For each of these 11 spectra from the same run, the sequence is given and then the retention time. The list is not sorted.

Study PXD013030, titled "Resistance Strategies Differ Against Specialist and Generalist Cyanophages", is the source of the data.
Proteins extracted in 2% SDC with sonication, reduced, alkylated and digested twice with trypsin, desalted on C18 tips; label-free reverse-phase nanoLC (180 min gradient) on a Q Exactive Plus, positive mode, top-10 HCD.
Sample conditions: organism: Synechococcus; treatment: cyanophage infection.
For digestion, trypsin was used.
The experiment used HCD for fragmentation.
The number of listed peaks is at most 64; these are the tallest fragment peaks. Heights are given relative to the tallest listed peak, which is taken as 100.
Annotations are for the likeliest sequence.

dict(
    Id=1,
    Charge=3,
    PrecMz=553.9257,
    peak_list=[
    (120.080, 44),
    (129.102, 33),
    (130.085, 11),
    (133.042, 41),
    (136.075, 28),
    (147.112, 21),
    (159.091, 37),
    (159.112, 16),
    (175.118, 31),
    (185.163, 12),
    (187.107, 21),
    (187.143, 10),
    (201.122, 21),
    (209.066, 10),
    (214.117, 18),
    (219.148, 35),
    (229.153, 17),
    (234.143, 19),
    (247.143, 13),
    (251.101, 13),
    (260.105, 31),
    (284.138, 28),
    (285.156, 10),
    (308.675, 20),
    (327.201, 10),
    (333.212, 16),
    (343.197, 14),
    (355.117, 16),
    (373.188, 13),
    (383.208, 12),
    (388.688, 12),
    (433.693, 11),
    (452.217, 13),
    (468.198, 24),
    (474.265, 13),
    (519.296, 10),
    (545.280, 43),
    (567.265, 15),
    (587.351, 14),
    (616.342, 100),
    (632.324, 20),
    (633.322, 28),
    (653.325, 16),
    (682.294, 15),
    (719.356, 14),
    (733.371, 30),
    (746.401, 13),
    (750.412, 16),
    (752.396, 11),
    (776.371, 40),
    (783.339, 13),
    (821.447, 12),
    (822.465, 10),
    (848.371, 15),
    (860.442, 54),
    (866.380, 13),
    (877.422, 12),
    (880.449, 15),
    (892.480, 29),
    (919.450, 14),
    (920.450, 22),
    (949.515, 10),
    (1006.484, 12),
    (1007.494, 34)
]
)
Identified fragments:
ion	m/z
y1	147.112
y2	234.143
y3	333.212
y4	519.296
y5	616.342
y5^2+	308.675
y6	776.371
y6^2+	388.688
y7	877.422
y11^2+	653.325
b3	355.117
b4	468.198
b5	567.265
b5^2+	284.138
b6	682.294
b7	783.339
y1-H2O	129.102
y1-NH3	130.085
b8-H2O	866.380
b8-H2O^2+	433.693
internal-WVS	373.188
internal-PWV	383.208
Imm-C(cam)	133.042
Imm-W	159.091
Sequence: GC(cam)HIVDTTC(cam)PWVSK
P(correct): 99%
Elution time: 125.4 minutes

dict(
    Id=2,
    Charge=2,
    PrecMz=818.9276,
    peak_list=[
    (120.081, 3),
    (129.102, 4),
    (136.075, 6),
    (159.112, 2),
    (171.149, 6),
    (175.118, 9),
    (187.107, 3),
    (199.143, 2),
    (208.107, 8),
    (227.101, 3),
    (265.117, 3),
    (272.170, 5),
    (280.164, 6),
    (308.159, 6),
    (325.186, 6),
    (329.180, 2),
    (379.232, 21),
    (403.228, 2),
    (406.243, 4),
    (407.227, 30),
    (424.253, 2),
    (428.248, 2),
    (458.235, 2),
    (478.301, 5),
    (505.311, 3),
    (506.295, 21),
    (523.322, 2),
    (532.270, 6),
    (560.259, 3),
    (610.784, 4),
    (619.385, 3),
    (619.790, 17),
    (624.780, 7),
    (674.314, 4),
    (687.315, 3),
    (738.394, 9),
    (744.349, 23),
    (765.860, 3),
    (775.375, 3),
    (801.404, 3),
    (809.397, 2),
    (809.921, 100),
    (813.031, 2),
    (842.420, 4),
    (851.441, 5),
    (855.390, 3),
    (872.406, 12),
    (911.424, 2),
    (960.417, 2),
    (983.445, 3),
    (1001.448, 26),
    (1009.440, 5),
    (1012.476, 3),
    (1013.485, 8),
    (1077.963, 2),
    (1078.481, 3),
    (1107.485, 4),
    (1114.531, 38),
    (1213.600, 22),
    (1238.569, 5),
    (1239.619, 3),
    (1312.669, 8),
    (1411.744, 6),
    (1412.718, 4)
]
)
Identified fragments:
ion	m/z
y1	175.118
y3	403.228
y4	532.270
y6	744.349
y7	872.406
y8	1001.448
y9	1114.531
y10	1213.600
y11	1312.669
y12	1411.744
b3	325.186
b4	424.253
b5	523.322
y8-H2O	983.445
b2-H2O	208.107
b3-NH3	308.159
b4-H2O	406.243
b4-NH3	407.227
b5-H2O	505.311
b5-NH3	506.295
b6-NH3	619.385
p-H2O^2+	809.921
internal-VV-CO	171.149
internal-VV	199.143
Sequence: QPVVVIEQPDEVER
P(correct): 99%
Elution time: 133.4 minutes

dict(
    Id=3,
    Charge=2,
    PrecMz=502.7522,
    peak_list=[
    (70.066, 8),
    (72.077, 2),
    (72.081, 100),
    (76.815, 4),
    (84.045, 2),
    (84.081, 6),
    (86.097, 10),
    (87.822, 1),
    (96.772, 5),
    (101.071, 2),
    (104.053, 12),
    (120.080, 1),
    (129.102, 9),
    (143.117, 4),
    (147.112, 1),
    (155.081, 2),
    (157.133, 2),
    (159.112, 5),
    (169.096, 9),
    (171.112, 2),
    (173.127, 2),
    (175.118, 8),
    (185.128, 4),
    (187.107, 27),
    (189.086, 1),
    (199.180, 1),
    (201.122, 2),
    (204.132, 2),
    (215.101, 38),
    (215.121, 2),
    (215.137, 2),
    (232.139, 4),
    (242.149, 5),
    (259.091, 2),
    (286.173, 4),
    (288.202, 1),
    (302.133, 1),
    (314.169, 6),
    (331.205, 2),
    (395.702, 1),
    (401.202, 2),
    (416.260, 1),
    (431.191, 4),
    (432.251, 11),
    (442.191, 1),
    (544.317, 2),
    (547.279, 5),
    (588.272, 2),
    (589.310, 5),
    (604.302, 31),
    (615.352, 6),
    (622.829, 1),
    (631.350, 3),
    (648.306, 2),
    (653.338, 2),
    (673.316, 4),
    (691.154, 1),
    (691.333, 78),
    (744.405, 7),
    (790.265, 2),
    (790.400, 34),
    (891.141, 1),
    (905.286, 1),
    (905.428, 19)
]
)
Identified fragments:
ion	m/z
y1	175.118
y2	232.139
y3	331.205
y4	432.251
y5	547.279
y6	604.302
y7	691.333
y8	790.400
y8^2+	395.702
y9	905.428
b2	215.101
b3	314.169
b4	401.202
y7-H2O	673.316
a2	187.107
a3	286.173
internal-TV-CO	173.127
internal-TV	201.122
internal-DVS	302.133
Imm-V	72.081
Sequence: VDVSGDTVGR
P(correct): 99%
Elution time: 74.5 minutes

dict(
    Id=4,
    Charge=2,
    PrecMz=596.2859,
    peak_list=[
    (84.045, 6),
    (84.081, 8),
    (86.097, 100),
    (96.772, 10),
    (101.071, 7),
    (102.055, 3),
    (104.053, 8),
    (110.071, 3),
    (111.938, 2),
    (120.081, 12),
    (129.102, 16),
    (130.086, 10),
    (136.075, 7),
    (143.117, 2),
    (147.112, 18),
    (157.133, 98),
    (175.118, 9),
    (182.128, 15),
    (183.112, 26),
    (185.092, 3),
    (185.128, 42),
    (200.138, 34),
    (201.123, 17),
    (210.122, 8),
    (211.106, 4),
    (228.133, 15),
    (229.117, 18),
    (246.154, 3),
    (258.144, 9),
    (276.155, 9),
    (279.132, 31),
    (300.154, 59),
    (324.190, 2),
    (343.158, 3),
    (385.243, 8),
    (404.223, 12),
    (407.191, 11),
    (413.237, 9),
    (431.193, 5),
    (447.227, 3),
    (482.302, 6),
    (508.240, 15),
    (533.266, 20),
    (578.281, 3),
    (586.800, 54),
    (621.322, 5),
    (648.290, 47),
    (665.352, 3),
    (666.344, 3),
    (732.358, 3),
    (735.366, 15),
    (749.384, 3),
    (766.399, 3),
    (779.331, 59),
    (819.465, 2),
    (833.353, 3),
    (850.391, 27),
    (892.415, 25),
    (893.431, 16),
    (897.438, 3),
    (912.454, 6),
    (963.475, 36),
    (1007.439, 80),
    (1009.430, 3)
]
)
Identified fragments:
ion	m/z
y1	175.118
y2	246.154
y4	404.223
y5	533.266
y6	648.290
y7	779.331
y8	892.415
y9	1007.439
b2	185.128
b3	300.154
b4	413.237
a2	157.133
a4	385.243
internal-ID-CO	201.123
internal-ID	229.117
Imm-E-H2O	84.045
Imm-L/I	86.097
Imm-E	102.055
Imm-M	104.053
Sequence: AIDLMDESAAR
P(correct): 99%
Probable co-eluting peptide: QVLDNLTMEK, 2+, precursor 595.81. Ions: y1 147.112, b2 228.133, y2 276.155, y3 407.191, y4 508.240, y5 621.322, y6 735.366, y7 850.391, y8 963.475
Elution time: 127.6 minutes

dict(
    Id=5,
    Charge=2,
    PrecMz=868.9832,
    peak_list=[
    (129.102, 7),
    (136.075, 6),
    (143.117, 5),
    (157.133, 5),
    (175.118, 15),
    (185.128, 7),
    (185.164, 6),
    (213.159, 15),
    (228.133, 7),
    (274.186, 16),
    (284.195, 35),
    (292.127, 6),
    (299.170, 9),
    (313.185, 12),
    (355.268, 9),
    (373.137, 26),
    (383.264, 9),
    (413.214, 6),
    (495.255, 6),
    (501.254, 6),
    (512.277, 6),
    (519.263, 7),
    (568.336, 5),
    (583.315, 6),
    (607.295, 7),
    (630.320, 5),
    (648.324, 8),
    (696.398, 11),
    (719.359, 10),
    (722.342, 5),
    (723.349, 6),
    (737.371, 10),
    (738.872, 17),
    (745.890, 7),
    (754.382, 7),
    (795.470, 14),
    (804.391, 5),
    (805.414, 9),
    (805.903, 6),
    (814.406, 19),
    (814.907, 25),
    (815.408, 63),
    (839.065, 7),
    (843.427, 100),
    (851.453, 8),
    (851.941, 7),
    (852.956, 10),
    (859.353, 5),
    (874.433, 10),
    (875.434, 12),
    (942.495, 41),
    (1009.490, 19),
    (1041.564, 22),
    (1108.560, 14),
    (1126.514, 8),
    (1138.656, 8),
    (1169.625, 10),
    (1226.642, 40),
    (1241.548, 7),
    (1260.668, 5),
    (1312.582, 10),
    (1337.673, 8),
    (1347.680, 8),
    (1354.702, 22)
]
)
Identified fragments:
ion	m/z
y1	175.118
y2	274.186
y8	843.427
y9	942.495
y10	1041.564
y11	1169.625
y12	1226.642
y13	1354.702
b2	213.159
b3	284.195
b4	383.264
b7	696.398
b8	795.470
y8-H2O^2+	413.214
y10-H2O^2+	512.277
y13-NH3	1337.673
a2	185.164
a4	355.268
internal-LA-CO	157.133
internal-LA	185.128
internal-VQ	228.133
internal-AVQ	299.170
Sequence: VLAVQGQVVPATNADVR
P(correct): 99%
Elution time: 129.7 minutes

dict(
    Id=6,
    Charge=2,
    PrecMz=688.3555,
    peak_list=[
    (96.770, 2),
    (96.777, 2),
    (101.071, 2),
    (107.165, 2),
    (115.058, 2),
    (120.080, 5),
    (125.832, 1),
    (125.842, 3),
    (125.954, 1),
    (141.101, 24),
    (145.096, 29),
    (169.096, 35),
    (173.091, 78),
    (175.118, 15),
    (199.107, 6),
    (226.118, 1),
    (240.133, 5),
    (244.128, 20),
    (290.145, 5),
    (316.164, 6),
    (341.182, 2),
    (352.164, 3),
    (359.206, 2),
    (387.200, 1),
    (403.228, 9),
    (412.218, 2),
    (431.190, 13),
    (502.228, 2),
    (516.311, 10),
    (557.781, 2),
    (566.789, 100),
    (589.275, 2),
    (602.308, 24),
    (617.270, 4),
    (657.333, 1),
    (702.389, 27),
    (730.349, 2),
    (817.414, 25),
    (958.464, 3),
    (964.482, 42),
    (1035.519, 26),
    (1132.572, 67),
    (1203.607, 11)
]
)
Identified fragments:
ion	m/z
y1	175.118
y2	290.145
y3	403.228
y4	516.311
y5	702.389
y6	817.414
y7	964.482
y8	1035.519
y9	1132.572
y9^2+	566.789
y10	1203.607
y10^2+	602.308
b2	173.091
b3	244.128
b4	341.182
b5	412.218
y9-H2O^2+	557.781
b3-H2O	226.118
a2	145.096
internal-AP-CO	141.101
internal-AP	169.096
internal-AAP	240.133
internal-PAF	316.164
internal-APAF	387.200
internal-PAFD	431.190
internal-PAFDW	617.270
internal-PAFDWL	730.349
Imm-F	120.080
Sequence: TAAPAFDWLLDR
P(correct): 90%
Elution time: 216.8 minutes

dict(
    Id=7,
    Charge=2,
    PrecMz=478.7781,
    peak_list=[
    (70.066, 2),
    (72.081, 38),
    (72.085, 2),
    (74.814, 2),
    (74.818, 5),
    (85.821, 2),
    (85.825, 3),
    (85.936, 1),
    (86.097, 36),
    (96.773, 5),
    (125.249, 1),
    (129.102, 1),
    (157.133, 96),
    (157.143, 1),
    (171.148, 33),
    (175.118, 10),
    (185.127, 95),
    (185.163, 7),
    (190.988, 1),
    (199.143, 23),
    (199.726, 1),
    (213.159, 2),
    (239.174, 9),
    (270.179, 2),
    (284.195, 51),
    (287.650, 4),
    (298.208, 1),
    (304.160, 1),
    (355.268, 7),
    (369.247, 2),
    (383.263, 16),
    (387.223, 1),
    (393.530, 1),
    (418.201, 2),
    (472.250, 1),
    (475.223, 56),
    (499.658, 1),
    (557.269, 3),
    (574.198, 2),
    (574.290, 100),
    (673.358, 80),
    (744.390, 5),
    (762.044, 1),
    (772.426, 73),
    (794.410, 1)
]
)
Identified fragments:
ion	m/z
y1	175.118
y2	304.160
y3	418.201
y4	475.223
y5	574.290
y5^2+	287.650
y6	673.358
y7	772.426
b2	185.127
b3	284.195
b4	383.263
y5-NH3	557.269
a2	157.133
a4	355.268
internal-VV-CO	171.148
internal-IV-CO	185.163
internal-VV	199.143
internal-IV	213.159
internal-VVV	298.208
Imm-V	72.081
Imm-L/I	86.097
Sequence: AIVVVGNER
P(correct): 99%
Elution time: 88.8 minutes

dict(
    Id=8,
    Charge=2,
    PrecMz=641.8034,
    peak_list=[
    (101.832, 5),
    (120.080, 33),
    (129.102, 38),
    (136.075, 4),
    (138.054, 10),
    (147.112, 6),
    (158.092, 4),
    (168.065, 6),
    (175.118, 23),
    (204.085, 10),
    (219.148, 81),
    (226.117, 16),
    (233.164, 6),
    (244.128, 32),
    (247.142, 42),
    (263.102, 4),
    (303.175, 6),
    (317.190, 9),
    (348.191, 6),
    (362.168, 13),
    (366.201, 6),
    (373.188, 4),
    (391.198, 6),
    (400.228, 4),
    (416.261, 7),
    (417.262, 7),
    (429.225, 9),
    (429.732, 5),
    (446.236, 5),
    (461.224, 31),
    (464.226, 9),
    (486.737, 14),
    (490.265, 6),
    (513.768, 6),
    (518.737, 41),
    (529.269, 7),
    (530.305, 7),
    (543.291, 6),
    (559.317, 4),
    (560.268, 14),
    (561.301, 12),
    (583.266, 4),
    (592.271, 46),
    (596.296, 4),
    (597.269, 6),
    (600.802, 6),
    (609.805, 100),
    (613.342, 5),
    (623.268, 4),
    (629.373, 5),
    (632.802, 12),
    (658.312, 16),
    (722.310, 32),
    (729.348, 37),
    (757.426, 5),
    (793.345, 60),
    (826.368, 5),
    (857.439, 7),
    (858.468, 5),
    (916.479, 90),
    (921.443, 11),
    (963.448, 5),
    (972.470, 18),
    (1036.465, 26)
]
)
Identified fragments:
ion	m/z
y1	175.118
y3	317.190
y4	464.226
y6	722.310
y7	793.345
y8	921.443
y8^2+	461.224
y9	1036.465
y9^2+	518.737
y10^2+	592.271
b2	247.142
b3	362.168
b4	490.265
b5	561.301
y1-NH3	158.092
y4-CH4SO	400.228
y5-CH4SO	529.269
y6-CH4SO	658.312
y7-CH4SO	729.348
y8-CH4SO	857.439
y8-CH4SO^2+	429.225
y9-CH4SO	972.470
y9-CH4SO^2+	486.737
y10-CH4SO^2+	560.268
y10-H2O^2+	583.266
b5-H2O	543.291
a2	219.148
p-CH4SO^2+	609.805
p-H2O^2+	632.802
internal-DK	244.128
internal-FD	263.102
internal-FDK	391.198
Imm-F	120.080
Sequence: VFDKAEEM(ox)AAR
P(correct): 99%
Elution time: 66.7 minutes

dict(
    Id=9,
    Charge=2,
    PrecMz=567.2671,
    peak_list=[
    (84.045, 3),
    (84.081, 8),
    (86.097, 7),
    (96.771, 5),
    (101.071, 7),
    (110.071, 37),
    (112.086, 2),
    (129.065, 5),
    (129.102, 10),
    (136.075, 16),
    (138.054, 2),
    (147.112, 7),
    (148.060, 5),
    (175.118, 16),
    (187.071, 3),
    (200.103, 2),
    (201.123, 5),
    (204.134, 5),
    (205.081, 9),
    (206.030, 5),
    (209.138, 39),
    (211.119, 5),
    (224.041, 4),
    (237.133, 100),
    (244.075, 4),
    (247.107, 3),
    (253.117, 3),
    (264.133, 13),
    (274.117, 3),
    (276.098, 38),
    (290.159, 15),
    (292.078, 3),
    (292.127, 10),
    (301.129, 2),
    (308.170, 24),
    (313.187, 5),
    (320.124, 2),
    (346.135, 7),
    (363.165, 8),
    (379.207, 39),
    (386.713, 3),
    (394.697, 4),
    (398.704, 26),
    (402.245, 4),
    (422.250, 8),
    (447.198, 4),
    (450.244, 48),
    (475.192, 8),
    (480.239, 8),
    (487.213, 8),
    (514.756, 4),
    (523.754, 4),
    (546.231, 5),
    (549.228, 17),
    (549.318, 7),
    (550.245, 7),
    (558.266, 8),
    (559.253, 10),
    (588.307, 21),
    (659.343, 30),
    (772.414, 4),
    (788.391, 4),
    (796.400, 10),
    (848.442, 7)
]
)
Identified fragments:
ion	m/z
y1	175.118
y3	402.245
y5	588.307
y6	659.343
y7	796.400
y7^2+	398.704
y8^2+	480.239
y9^2+	523.754
b4	475.192
b5	546.231
b3-H2O	320.124
a4	447.198
p-H2O^2+	558.266
Imm-E-H2O	84.045
Imm-Q	101.071
Imm-H	110.071
Imm-R-NH3	112.086
Imm-Y	136.075
Sequence: SSYHAGEVQR
P(correct): 99%
Elution time: 51.3 minutes

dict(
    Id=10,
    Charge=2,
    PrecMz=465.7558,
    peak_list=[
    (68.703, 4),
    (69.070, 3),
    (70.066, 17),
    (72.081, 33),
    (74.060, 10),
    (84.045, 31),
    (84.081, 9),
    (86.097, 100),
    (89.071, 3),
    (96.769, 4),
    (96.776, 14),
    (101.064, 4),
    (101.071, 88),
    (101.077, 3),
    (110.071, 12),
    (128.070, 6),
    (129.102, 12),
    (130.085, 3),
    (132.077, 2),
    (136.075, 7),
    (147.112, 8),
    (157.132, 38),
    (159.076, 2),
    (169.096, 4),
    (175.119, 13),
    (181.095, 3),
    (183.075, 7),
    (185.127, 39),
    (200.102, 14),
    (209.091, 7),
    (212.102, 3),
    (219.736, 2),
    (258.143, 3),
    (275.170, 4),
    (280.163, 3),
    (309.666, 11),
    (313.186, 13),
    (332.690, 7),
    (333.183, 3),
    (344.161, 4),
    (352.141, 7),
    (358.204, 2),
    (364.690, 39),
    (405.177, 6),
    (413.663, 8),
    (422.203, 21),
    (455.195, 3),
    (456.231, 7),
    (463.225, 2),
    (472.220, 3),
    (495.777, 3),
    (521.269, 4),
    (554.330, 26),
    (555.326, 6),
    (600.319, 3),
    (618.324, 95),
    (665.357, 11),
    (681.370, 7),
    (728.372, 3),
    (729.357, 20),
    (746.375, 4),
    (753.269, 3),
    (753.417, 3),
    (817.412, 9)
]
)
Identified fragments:
ion	m/z
y1	147.112
y2	275.170
y3	422.203
y4	521.269
y5	618.324
y5^2+	309.666
y6	746.375
y7	817.412
b2	185.127
b3	313.186
y1-H2O	129.102
y1-NH3	130.085
y2-NH3	258.143
y3-CH4SO	358.204
y3-NH3	405.177
y5-CH4SO	554.330
y6-NH3	729.357
y7-CH4SO	753.417
a2	157.132
internal-AQ	200.102
internal-PVM(ox)	344.161
internal-QPVM(ox)	472.220
Imm-P	70.066
Imm-V	72.081
Imm-Q-NH3	84.045
Imm-K-NH3	84.081
Imm-L/I	86.097
Imm-Q	101.071
Sequence: IAQPVM(ox)QK
P(correct): 99%
Elution time: 53.6 minutes

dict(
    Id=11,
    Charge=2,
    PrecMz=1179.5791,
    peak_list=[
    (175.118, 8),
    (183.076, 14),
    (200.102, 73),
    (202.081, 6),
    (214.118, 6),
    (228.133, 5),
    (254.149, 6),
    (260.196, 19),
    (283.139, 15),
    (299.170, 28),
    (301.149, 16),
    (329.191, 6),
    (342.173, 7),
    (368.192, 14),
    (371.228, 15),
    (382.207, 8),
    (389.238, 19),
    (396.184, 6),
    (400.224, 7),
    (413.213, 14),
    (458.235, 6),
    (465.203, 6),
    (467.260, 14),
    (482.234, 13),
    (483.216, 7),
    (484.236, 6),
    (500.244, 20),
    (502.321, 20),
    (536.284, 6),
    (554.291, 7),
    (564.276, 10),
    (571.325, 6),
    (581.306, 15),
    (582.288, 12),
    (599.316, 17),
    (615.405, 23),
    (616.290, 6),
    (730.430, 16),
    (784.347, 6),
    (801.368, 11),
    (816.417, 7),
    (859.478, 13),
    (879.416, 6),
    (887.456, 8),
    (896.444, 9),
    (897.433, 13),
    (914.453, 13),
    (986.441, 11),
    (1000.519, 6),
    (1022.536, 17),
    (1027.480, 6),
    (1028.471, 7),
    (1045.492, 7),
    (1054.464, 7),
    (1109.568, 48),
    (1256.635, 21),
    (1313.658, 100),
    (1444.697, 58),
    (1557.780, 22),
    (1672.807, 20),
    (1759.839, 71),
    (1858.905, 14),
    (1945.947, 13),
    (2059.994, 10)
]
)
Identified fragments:
ion	m/z
y2	260.196
y3	389.238
y4	502.321
y5	615.405
y6	730.430
y7	859.478
y8	1022.536
y9	1109.568
y10	1256.635
y11	1313.658
y12	1444.697
y13	1557.780
y14	1672.807
y15	1759.839
y16	1858.905
y17	1945.947
y18	2059.994
b2	200.102
b3	299.170
b4	413.213
b5	500.244
b6	599.316
b8	801.368
b9	914.453
b10	1045.492
y3-H2O	371.228
b2-NH3	183.076
b4-NH3	396.184
b5-H2O	482.234
b5-NH3	483.216
b6-H2O	581.306
b6-NH3	582.288
b8-NH3	784.347
b9-H2O	896.444
b9-NH3	897.433
b10-H2O	1027.480
b10-NH3	1028.471
internal-NS	202.081
internal-VN	214.118
internal-QV	228.133
internal-VNS-H2O	283.139
internal-VNS	301.149
internal-QVN	342.173
Sequence: AQVNSVSDLMGFSYEDLLEIK
P(correct): 99%
Elution time: 229.2 minutes